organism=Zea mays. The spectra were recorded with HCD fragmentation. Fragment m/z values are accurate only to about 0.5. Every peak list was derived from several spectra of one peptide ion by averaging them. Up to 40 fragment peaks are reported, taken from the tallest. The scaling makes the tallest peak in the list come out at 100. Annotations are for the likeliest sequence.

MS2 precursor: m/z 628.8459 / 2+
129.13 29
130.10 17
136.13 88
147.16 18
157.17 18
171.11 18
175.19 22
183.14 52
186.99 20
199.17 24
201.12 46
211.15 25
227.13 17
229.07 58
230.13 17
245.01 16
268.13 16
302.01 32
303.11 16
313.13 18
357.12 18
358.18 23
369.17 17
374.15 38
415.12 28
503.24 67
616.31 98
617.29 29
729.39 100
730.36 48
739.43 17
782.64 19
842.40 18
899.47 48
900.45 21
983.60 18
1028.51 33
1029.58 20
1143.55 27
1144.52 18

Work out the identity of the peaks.
175.19 [y1 +R], 303.11 [y3 +AG], 374.15 [y4 +A], 503.24 [y5 +E], 616.31 [y6 +L], 729.39 [y7 +L], 842.40 [y8 +L], 899.47 [y9 +G], 1028.51 [y10 +E], 1143.55 [y11 +D], 229.07 [b2 +LD], 358.18 [b3 +E], 415.12 [b4 +G], 357.12 [y4-NH3], 211.15 [b2-H2O], 201.12 [a2], 617.29 [y6 M+1], 730.36 [y7 M+1], 900.45 [y9 M+1], 1029.58 [y10 M+1], 1144.52 [y11 M+1]

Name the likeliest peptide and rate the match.
LDEGLLLEAAGR
How sure: near certain, 99%

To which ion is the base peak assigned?
The signal at m/z 729.39 is annotated y7: the last 7 residues (LLEAAGR), charge 1+.

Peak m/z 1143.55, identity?
That peak, m/z 1143.55, is y11: the last 11 residues (DEGLLLEAAGR), charge 1+.